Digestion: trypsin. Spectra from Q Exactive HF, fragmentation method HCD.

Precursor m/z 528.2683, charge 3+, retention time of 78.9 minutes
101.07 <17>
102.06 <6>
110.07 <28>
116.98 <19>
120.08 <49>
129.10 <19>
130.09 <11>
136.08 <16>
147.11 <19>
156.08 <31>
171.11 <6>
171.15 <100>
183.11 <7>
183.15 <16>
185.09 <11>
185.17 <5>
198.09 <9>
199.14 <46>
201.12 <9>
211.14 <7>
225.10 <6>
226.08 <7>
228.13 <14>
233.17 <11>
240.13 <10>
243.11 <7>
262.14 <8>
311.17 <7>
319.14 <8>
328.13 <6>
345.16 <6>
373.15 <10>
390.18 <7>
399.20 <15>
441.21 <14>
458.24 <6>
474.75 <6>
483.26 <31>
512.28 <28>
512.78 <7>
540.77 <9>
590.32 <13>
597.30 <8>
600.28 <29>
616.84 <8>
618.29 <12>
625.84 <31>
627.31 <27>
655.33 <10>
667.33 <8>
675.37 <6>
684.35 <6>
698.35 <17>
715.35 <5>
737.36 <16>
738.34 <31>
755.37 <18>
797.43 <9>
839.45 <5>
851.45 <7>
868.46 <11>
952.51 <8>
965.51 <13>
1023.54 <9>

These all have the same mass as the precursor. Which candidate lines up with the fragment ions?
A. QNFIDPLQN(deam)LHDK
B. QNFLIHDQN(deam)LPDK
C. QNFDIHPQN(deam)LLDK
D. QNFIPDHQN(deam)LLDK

(A)

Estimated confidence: confident
Assigned peaks: 101.07 = a1; 110.07 = H immonium; 120.08 = F immonium; 129.10 = y1-H2O; 130.09 = y1-NH3; 147.11 = y1; 183.15 = int(PL-CO); 211.14 = int(PL); 225.10 = b2-H2O; 226.08 = b2-NH3; 243.11 = b2; 262.14 = y2; 373.15 = b3-NH3; 390.18 = b3; 399.20 = y3; 474.75 = y8-NH3++; 483.26 = y8++; 512.28 = y4; 540.77 = y9++; 597.30 = y10++; 600.28 = b5-H2O; 618.29 = b5; 627.31 = y5; 715.35 = b6; 737.36 = y6-H2O; 738.34 = y6-NH3; 755.37 = y6; 868.46 = y7; 965.51 = y8